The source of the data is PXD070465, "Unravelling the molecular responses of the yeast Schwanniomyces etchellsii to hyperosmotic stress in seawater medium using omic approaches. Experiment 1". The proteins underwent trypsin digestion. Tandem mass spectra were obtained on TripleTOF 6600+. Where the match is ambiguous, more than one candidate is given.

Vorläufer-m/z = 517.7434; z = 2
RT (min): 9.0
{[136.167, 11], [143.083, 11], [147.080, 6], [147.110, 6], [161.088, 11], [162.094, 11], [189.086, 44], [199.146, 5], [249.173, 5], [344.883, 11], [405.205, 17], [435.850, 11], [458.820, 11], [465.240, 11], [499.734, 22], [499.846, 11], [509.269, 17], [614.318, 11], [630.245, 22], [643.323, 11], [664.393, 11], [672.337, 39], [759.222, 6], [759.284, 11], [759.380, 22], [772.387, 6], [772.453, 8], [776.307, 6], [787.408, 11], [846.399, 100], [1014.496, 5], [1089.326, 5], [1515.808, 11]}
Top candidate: STSSYSQFK
Confidence: 0.99
Runners-up: none in contention
Molecular formula: C45H67N11O17; Precursor mass error: +0.6 ppm; Intensity explained: 48%; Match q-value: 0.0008; Residues whose order the peaks leave open: S1-T2, S6-F8
Fragment assignments: 147.110 = y1 | 189.086 = b2 | 405.205 = y3-17 | 509.269 = y4 | 672.337 = y5 | 759.380 = y6 | 846.399 = y7